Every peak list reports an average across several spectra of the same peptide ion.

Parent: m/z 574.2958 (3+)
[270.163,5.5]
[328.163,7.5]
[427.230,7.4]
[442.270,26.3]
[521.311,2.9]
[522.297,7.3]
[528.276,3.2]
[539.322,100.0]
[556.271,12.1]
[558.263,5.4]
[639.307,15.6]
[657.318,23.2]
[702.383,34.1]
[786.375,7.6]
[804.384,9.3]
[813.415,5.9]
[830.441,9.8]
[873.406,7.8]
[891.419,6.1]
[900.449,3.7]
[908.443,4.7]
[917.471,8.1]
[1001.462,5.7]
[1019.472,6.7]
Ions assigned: 270.163 is y5^2+, 328.163 is b3, 427.230 is b4, 442.270 is y4, 522.297 is y5-NH3, 528.276 is a5, 539.322 is y5, 556.271 is b5, 639.307 is b6-H2O, 657.318 is b6, 702.383 is y6, 786.375 is b7-H2O, 804.384 is b7, 813.415 is y7-NH3, 830.441 is y7, 873.406 is b8-H2O, 891.419 is b8, 900.449 is y8-NH3, 917.471 is y8, 1001.462 is b9-H2O, 1019.472 is b9
Peptide: PMVVETFSQYPPLGR
Conf.: secure
Chemical formula: C79H121N19O22S | Intensity explained: 96% | Cleavages seen: 9 of 14 | Protein match: Elongation factor 1-alpha (EF1A, Q41803) | Position in protein: 397-411 | Species: Zea mays | Order not fixed by the main ion series: P1-V3, P12-R15

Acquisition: Species of origin: Zea mays. The technique used to fragment the peptides was CID.